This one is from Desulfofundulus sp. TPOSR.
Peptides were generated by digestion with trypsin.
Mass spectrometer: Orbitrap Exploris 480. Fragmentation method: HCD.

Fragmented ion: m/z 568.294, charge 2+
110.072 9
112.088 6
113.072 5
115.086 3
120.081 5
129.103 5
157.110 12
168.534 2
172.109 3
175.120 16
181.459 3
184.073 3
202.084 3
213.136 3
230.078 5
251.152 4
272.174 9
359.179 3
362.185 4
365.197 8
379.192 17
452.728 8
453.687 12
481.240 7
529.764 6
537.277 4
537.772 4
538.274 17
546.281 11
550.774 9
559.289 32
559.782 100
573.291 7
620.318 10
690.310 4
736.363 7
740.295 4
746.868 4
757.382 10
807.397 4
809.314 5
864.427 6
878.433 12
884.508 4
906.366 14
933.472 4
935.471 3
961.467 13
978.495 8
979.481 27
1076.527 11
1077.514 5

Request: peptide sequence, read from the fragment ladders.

Taking the precursor at m/z 568.294 with its charge of 2+, we get a neutral mass of 1134.573 Da.

y ladder, read from the C-terminal end, beginning with water plus a proton (19.018):
y1 175.120: +156.102 = R
y 573.291: +398.171 = a gap, left open
y 736.363: +163.072 = Y
y 807.397: +71.034 = A
y 878.433: +71.036 = A
y 979.481: +101.048 = T
The last y ion falls 156.10 short of MH+, which corresponds to R

Beginning at a proton (1.007), read the b ions from the N-terminus:
b 620.318: +619.311 = a gap, left open
b 757.382: +137.064 = H
b 961.467: +204.085 = possibly F + G
Mass difference, last b ion to MH+ minus H2O: 156.10 = R

Joining the ladders at b 620.318 and y 573.291: 57.02 = G

That gives RTAAYGH[gap 204.085]R; these steps do not settle the rest.

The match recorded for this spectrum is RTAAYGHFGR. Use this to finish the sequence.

FG accounts for the 204.085 gap (calc. 204.090).
Calculated mass 1134.568 Da; observed 1134.573 Da.

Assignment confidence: 99%
Peak assignments:
- 110.072: H immonium
- 112.088: R-NH3 immonium
- 120.081: F immonium
- 157.110: y1-H2O
- 175.120: y1
- 362.185: y3-NH3
- 379.192: b7++
- 452.728: b8++
- 481.240: b9++
- 546.281: b5-NH3
- 559.289: precursor-H2O++
- 559.782: precursor-NH3++
- 573.291: y5
- 620.318: b6
- 736.363: y6
- 757.382: b7
- 807.397: y7
- 878.433: y8
- 933.472: a9
- 961.467: b9
- 979.481: y9